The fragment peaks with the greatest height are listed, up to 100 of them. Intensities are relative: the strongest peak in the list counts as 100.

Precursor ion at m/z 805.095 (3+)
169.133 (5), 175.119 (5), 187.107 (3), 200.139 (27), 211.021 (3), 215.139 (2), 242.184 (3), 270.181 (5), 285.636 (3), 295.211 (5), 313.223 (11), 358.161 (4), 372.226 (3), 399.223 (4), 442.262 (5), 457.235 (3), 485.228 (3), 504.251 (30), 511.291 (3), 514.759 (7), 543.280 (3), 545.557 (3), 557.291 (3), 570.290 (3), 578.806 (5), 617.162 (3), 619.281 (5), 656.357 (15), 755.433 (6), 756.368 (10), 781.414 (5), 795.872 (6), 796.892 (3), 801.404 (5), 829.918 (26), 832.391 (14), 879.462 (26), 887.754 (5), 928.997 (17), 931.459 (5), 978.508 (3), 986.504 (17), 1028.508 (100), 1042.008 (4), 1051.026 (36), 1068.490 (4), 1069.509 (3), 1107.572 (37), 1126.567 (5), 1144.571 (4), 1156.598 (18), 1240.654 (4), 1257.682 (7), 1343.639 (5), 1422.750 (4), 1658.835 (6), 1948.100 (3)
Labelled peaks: 1028.508 y9, 1107.572 y21²⁺, 1051.026 y20²⁺, 504.251 y4, 200.139 b2, 879.462 y17²⁺, 829.918 y16²⁺, 1156.598 y10, 928.997 y18²⁺, 986.504 y19²⁺, 656.357 b6, 832.391 y7, 313.223 b3, 1257.682 b13, 514.759 y9²⁺, 755.433 b7, 1658.835 y16, 295.211 b3-H2O, 442.262 b4, 578.806 y10²⁺, 1126.567 b12-H2O, 931.459 y8, 781.414 y22³⁺, 801.404 y15²⁺, 175.119 y1, 619.281 y5, 358.161 int LED, 1144.571 b12, 1042.008 y20-H2O²⁺, 1240.654 b13-NH3, 557.291 b5, 242.184 int KL, 570.290 y10-NH3²⁺, 457.235 y8-H2O²⁺, 215.139 int TI
Suggested sequence: AKLEDVVGSGSTIKPVNVDSQNR [high]
Molecular formula: C101H173N31O37
Intensity explained: 85%
Bonds covered: 16 of 22
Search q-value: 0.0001
Source protein: SAG-related sequence SRS17B (TGGT1_319350, A0A125YRK7)
Residues: 258-280
Organism: Toxoplasma gondii
Precursor neutral mass: 2412.263 Da

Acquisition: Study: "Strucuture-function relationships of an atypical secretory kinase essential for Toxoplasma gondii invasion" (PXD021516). In terms of species, the sample is from Toxoplasma gondii GT1. Enzyme used for proteolysis: trypsin. Note that the instrument was Q Exactive Plus.